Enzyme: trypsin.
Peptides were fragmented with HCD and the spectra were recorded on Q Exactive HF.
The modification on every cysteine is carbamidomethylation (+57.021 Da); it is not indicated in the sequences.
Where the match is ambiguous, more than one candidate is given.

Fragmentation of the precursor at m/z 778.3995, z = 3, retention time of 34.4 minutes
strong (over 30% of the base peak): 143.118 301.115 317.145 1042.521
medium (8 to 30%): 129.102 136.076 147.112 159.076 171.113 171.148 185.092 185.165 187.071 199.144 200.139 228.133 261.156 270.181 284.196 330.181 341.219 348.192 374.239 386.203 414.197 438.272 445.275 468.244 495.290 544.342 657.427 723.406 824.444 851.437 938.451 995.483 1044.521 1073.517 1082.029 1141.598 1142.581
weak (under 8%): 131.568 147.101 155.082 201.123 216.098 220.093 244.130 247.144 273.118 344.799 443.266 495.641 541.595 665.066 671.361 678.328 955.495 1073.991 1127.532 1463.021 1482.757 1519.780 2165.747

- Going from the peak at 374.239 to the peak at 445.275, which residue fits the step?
  Observed difference: 71.036. Matching residue: alanine (A). Residue mass: 71.037.

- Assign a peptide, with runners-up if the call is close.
  * GISGATQHVSGIM[Oxidation]GSNYIVAINK [99%]

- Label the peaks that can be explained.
  y1-H2O 129.102
Imm-Y 136.076
a2 143.118
y1 147.112
b2 171.113
internal SGA 216.098
y2-NH3 244.130
y2 261.156
internal IVA 284.196
internal SGAT 317.145
y3 374.239
b5 386.203
y4 445.275
y5 544.342
y6 657.427
b9 851.437
b11 995.483
y21-NH3²⁺ 1073.517
y21²⁺ 1082.029
y14 1482.757